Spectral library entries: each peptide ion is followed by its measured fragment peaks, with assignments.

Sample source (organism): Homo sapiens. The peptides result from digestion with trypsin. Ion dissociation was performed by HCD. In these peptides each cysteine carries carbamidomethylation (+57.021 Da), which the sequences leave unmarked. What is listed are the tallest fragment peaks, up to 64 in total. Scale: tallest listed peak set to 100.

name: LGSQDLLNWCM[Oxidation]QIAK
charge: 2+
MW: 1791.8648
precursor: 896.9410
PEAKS
101.071;34.2 "imm(Q)"
120.081;14.9
129.102;33.3 "y1-18"
130.086;21.7 "y1-17"
136.076;28.1
147.112;44.4 "y1"
159.091;14.7 "imm(W)"
171.112;45.6 "b2"
183.113;27.5
198.087;15.1 "int. SQ-18"
200.140;18.1 "y2-18"
201.123;19.7 "y2-17"
216.098;53.0 "int. SQ"
218.149;82.6 "y2"
229.117;25.8 "int. DL"
244.093;39.6 "int. QD"
257.160;24.6
258.144;20.9 "b3"
275.171;19.5
276.101;16.2 "int. M[Oxidation]Q"
308.071;16.3 "int. CM[Oxidation]"
314.097;17.7
331.124;65.3 "int. SQD"
331.233;35.8 "y3"
342.199;17.6 "int. DLL"
357.178;26.4 "int. QDL"
368.193;20.8 "b4-18"
370.136;16.2
386.201;17.0 "b4"
388.145;48.1 "int. GSQD"
436.130;29.3 "int. CM[Oxidation]Q"
442.267;15.9 "y4-17"
455.226;19.4
456.206;28.4
459.293;19.3 "y4"
461.160;23.1 "int. NWC"
466.192;39.0
473.235;15.4 "a5"
483.219;55.3 "b5-18"
484.207;27.4 "b5-17"
501.230;72.9 "b5"
542.328;34.2 "y5-64"
568.305;23.1
569.292;51.6
586.320;21.8 "a6"
596.302;27.3 "b6-18"
597.296;16.2
606.328;32.1 "y5"
614.315;38.6 "b6"
622.212;14.5 "int. WCM[Oxidation]Q"
702.360;55.0 "y6-64"
766.357;63.6 "y6"
849.334;15.3
888.439;75.6 "y7-64"
952.436;64.9 "y7"
1002.480;97.4 "y8-64"
1066.478;100.0 "y8"
1115.564;53.8 "y9-64"
1179.558;58.1 "y9"
1228.657;18.7
1229.643;16.4
1292.662;18.6
1343.678;18.5 "y11-64"
1407.673;17.3 "y11"
//
Certainty: 0.99

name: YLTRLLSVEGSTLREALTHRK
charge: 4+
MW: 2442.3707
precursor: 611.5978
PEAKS
102.055;12.4 "imm(E)"
110.071;4.9 "imm(H)"
120.081;6.0
129.103;4.5 "y1-18"
130.087;6.8 "y1-17"
136.076;91.1 "imm(Y)"
147.113;11.6 "y1"
159.113;9.4 "int. SV-28"
187.109;5.7 "int. SV"
233.134;11.3
249.160;41.8 "a2"
277.156;10.9 "b2"
310.202;5.0
324.701;5.6
366.742;16.9
424.260;9.1 "b7^2"
456.934;4.6 "y12^3"
457.268;5.3 "y12^3+i"
494.275;9.9
499.950;9.3 "y13^3"
527.018;4.9
534.305;7.9 "b4"
541.328;5.4 "y4"
561.848;5.2
600.976;5.7
605.990;6.9
606.305;5.4
620.850;11.2
647.395;13.1 "b5"
656.380;8.8 "y11^2"
677.944;6.3
678.755;5.5
680.378;6.1
680.727;9.2
684.888;80.7 "y12^2"
688.361;7.7
700.747;6.2
700.957;8.7
701.163;6.4
701.354;5.7
708.749;6.0
717.405;7.2 "b13^2"
717.750;5.3
718.422;9.9
718.741;5.0
723.082;92.0 "y19^3"
740.411;17.9 "y13-18^2"
742.402;6.1
749.410;100.0 "y13^2"
755.104;7.0
755.454;5.9
760.481;8.4 "b6"
760.776;51.2 "y20^3"
786.885;4.0
787.390;8.9
798.947;18.4 "y14^2"
799.439;17.8
829.491;13.0 "b7-18"
842.459;29.1 "y15^2"
843.955;6.0
847.511;34.0 "b7"
918.589;5.9
930.465;5.9
946.568;12.8 "b8"
//
Certainty: 0.99